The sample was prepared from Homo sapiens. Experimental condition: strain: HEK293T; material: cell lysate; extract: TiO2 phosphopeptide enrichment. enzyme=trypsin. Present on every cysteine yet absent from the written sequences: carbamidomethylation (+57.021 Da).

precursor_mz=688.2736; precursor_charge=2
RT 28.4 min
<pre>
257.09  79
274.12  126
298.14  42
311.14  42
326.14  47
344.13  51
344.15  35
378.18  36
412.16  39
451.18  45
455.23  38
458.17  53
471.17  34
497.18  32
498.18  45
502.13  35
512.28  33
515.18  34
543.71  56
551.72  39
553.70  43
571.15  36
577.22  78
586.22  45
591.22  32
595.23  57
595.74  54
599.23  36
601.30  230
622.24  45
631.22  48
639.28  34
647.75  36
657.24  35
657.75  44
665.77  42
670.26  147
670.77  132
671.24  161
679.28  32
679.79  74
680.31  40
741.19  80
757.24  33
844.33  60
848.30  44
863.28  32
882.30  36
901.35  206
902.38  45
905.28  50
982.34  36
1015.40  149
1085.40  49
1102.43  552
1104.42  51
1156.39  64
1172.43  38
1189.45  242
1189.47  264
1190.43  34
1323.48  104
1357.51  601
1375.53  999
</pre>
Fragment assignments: y(5) = 601.30; y(6) +Y[+79.9663] = 844.33; y(7) +G = 901.35; y(7) 2+ = 451.18; y(8) +N = 1015.40; y(9) +S = 1102.43; y(9) 2+ = 551.72; y(10) +S = 1189.45; y(10) 2+ = 595.23; b(2) +WS = 274.12; b(8) = 1085.40; b(9) +S = 1172.43; y(10)-H2O 2+ = 586.22; b(4)-NH3 = 458.17; b(5)-NH3 = 515.18; b(6)-H2O = 757.24; b(7)-NH3 = 905.28; prec-H3PO4 2+ = 639.28; prec = 1375.53
Sequences that fit:
1) WSSNGY[+79.9663]FYSGK, probability 99%
Mods: phosphorylation on Y6; Chemical formula: C61H79N14O21P; Calculated mass: 1374.5282 Da; Precursor error: +3.2 ppm; Protein: TP53-binding protein 1 (TP53BP1, Q12888); Species: Homo sapiens; Neutral mass: 1374.533 Da; Order taken from the database: F7-Y8, G10-K11